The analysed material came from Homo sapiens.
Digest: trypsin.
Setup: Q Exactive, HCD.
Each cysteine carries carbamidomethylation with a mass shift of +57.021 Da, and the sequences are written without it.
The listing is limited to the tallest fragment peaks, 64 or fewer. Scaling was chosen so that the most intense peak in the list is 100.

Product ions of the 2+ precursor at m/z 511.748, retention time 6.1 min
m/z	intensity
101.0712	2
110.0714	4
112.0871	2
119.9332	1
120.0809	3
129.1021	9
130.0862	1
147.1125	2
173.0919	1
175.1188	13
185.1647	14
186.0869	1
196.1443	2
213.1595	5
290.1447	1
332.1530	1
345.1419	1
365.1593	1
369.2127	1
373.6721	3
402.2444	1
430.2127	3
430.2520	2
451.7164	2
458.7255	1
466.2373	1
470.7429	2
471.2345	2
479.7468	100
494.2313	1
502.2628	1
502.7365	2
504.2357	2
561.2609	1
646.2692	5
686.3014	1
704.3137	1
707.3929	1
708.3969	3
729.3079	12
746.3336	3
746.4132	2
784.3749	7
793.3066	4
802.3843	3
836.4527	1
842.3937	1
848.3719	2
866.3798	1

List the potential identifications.
VIM(ox)GCRDR
Probability: 0.98

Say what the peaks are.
[(112.0871, "Imm-R-17"), (175.1188, "y1"), (185.1647, "a2"), (213.1595, "b2"), (290.1447, "y2"), (332.1530, "y5^2"), (479.7468, "p-64^2"), (502.7365, "p-18^2"), (646.2692, "y5-17"), (746.3336, "y6-64"), (784.3749, "b7-64"), (793.3066, "y6-17"), (848.3719, "b7")]

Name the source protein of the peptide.
Retinol dehydrogenase 14 (RDH14, Q9HBH5), residues 70 to 77.